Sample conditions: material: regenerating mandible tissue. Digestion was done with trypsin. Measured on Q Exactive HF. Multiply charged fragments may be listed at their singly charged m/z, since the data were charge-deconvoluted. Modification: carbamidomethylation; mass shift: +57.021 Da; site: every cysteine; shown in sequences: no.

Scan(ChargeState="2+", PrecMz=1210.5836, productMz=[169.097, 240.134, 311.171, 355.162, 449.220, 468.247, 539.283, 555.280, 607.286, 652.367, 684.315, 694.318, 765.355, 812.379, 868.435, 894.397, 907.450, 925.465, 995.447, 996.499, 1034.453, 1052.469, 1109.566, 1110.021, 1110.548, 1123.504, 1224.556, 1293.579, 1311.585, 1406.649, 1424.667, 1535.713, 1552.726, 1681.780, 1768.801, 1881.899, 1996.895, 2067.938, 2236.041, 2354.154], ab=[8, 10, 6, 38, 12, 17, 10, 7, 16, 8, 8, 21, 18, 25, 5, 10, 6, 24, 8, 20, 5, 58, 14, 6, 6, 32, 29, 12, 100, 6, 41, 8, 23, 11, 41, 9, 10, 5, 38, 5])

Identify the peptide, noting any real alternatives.
AIPAADLSEQISTAGTEASGTGNMK
Posterior probability: 99%
Could also be: none

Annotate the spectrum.
* 169.10 = int(PA)
* 240.13 = int(PAA)
* 355.16 = int(PAAD)
* 449.22 = y4
* 468.25 = int(PAADL)
* 539.28 = b6
* 555.28 = int(PAADLS)
* 607.29 = y6
* 652.37 = b7
* 694.32 = y7
* 765.36 = y8
* 868.44 = b9
* 894.40 = y9
* 995.45 = y10
* 996.50 = b10
* 1034.45 = y11-H2O
* 1052.47 = y11
* 1123.50 = y12
* 1224.56 = y13
* 1293.58 = y14-H2O
* 1311.59 = y14
* 1406.65 = y15-H2O
* 1424.67 = y15
* 1535.71 = y16-NH3
* 1552.73 = y16
* 1681.78 = y17
* 1768.80 = y18
* 1881.90 = y19
* 1996.90 = y20
* 2067.94 = y21
* 2236.04 = y23

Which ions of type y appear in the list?
y4, y6, y7, y8, y9, y10, y11, y12, y13, y14, y15, y16, y17, y18, y19, y20, y21 and y23.

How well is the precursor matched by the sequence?
We calculate m/z 1210.5841, so the error is -0.4 ppm.